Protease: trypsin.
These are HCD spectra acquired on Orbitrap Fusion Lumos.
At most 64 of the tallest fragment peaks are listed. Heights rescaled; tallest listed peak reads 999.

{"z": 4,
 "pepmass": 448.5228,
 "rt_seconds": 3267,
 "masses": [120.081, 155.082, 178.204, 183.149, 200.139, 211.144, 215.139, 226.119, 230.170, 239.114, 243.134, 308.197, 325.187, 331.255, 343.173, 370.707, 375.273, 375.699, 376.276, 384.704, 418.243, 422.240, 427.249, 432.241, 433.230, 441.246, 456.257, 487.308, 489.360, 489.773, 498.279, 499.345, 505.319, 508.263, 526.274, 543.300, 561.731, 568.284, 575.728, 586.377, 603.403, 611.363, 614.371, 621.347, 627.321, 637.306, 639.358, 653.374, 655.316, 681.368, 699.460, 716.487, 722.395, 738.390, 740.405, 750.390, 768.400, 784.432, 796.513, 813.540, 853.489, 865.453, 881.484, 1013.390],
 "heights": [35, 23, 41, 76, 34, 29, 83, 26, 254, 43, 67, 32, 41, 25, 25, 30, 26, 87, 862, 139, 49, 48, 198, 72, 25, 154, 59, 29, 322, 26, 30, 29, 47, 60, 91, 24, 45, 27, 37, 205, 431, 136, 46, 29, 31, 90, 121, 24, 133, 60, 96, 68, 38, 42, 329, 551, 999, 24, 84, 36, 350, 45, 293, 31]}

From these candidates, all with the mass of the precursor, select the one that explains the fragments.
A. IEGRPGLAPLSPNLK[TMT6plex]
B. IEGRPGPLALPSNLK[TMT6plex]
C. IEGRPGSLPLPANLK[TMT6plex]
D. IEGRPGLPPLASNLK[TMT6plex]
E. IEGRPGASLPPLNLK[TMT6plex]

Choice E (IEGRPGASLPPLNLK[TMT6plex]). b and y ions with a match: 5 for A, 5 for B, 5 for C, 5 for D and 13 for E.

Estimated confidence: firm, 99%
Fragment annotation: 155.082 = int PG; 183.149 = int LP-CO; 211.144 = int LP; 215.139 = a2; 226.119 = int PGA; 230.170 = cleaved tag; 243.134 = b2; 308.197 = int LPP; 325.187 = int PLN; 343.173 = int EGR; 375.699 = b8-H2O 2+; 376.276 = y1; 384.704 = b8 2+; 422.240 = int PPLN; 432.241 = b9-H2O 2+; 441.246 = b9 2+; 456.257 = b4; 489.360 = y2; 489.773 = b10 2+; 586.377 = y3-NH3; 603.403 = y3; 653.374 = a7; 681.368 = b7; 699.460 = y4-NH3; 716.487 = y4; 740.405 = a8; 750.390 = b8-H2O; 768.400 = b8; 796.513 = y5-NH3; 813.540 = y5; 853.489 = a9; 881.484 = b9